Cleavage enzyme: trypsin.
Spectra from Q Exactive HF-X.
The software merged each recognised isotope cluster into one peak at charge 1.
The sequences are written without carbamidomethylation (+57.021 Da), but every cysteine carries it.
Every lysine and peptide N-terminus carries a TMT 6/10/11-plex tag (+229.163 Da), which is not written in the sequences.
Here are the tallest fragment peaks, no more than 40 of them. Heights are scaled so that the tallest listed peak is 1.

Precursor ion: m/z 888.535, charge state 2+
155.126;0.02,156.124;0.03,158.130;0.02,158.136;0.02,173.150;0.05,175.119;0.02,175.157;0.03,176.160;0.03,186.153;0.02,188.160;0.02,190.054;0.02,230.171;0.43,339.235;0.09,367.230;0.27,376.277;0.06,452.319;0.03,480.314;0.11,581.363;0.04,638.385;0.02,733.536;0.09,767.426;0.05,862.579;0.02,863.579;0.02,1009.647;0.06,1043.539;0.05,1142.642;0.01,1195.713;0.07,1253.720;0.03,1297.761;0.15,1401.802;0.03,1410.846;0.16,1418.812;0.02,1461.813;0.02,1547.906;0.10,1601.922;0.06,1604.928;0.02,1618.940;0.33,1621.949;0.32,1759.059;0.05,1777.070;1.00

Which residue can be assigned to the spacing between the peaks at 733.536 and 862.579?
The interval measures 129.043 and matches glutamate (E), residue mass 129.043.

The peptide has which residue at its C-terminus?
Lysine [K].

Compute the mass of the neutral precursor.
1775.055 Da, where the mass equals 2 times (m/z − 1.00728).

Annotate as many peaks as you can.
376.277 y1 +K, 733.536 y2 +K, 862.579 y3 +E, 1009.647 y4 +F, 1195.713 y6 +GE, 367.230 b1 +H, 480.314 b2 +L, 581.363 b3 +T, 638.385 b4 +G, 767.426 b5 +E, 1043.539 b7 +FE, 339.235 a1, 452.319 a2, 230.171 whole tag, 863.579 y3+i

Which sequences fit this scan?
HLTGEFEKK
Assignment confidence: 0.99